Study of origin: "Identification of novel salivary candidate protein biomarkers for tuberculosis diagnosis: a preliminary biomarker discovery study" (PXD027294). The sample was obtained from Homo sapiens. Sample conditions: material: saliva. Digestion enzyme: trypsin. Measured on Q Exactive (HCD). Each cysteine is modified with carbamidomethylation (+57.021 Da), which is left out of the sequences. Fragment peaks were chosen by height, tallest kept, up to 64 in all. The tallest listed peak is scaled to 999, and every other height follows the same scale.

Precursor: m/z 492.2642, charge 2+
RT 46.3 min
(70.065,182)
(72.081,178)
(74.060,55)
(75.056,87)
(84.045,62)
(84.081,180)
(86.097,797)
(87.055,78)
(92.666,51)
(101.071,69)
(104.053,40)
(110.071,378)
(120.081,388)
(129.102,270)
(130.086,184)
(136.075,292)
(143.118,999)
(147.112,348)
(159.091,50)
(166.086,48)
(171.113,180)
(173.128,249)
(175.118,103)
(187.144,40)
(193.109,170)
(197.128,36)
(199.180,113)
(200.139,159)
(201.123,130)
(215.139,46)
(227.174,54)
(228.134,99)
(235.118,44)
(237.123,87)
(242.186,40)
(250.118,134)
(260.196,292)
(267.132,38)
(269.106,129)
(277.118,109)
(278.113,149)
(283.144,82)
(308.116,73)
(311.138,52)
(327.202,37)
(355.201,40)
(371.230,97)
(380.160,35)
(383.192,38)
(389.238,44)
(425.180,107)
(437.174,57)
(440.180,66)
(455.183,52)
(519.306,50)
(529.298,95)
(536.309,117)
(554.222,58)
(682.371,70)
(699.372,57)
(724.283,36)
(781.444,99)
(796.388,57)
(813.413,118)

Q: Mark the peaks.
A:
m/z 84.045: immonium E-18
m/z 84.081: immonium K-17
m/z 86.097: immonium L/I
m/z 87.055: immonium N
m/z 120.081: immonium F
m/z 129.102: y1-18
m/z 130.086: y1-17
m/z 136.075: immonium Y
m/z 143.118: a2
m/z 147.112: y1
m/z 171.113: b2
m/z 200.139: int(IN-28)
m/z 228.134: int(IN)
m/z 242.186: y2-18
m/z 250.118: int(NY-28)
m/z 260.196: y2
m/z 277.118: int(FE)
m/z 278.113: int(NY)
m/z 283.144: int(YF-28)
m/z 311.138: int(YF)
m/z 371.230: y3-18
m/z 389.238: y3
m/z 425.180: int(NYF)
m/z 440.180: int(YFE)
m/z 536.309: y4
m/z 554.222: int(NYFE)
m/z 699.372: y5
m/z 796.388: y6-17
m/z 813.413: y6

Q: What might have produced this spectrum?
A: GINYFEIK, secure

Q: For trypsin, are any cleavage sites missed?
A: Missed sites: 0.

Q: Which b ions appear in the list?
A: b2.

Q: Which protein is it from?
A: Ezrin (EZR, P15311), residues 202 to 209.